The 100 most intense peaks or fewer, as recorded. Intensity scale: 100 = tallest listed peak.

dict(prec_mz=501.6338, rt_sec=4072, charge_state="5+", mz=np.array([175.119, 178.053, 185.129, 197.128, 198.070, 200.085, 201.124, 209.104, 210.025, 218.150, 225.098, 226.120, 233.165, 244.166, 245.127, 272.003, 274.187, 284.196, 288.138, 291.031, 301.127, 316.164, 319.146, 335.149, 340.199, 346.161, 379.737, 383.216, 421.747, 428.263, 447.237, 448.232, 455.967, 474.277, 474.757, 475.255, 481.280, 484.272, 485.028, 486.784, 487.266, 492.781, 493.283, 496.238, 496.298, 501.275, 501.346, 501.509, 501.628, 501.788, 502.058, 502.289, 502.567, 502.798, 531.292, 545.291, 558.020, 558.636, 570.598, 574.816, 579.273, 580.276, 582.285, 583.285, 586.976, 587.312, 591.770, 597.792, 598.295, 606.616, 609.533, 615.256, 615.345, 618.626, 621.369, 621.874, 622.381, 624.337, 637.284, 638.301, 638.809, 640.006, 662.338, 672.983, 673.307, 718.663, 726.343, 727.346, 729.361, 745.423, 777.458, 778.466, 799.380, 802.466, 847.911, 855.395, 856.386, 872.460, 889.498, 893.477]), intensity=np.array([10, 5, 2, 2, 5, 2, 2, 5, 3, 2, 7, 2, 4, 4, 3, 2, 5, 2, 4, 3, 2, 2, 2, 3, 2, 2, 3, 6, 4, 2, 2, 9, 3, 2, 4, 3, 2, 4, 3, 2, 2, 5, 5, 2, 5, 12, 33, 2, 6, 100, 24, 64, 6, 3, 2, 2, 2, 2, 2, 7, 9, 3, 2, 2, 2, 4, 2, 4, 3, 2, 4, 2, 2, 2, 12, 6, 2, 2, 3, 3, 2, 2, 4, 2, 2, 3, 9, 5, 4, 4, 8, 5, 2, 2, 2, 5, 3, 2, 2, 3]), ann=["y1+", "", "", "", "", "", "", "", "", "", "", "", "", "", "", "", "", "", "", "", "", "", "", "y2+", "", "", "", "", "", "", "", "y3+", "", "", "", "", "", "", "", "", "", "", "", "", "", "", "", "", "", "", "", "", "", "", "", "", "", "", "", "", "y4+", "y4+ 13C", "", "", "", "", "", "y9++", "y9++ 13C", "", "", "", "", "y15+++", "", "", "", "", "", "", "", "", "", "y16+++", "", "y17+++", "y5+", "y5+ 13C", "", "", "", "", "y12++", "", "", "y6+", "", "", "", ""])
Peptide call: AAAHHYGAQC(+57.02)DKPNKEFMLC(+57.02)R (confident)
Mods: carbamidomethylation on C10 and carbamidomethylation on C20; Mass error: +0.7 ppm; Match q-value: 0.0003; Source protein: NADH dehydrogenase [ubiquinone] 1 alpha subcomplex subunit 8 (NDUFA8, P51970); Position in protein: 27-47; Species: Homo sapiens; Neutral mass: 2503.133 Da; Order taken from the database: A1-H4, G7-Q9, C10-K12, P13-K15

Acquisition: The study's record names Homo sapiens and Mus musculus. Digested with trypsin. What were the spectra measured on? Q Exactive.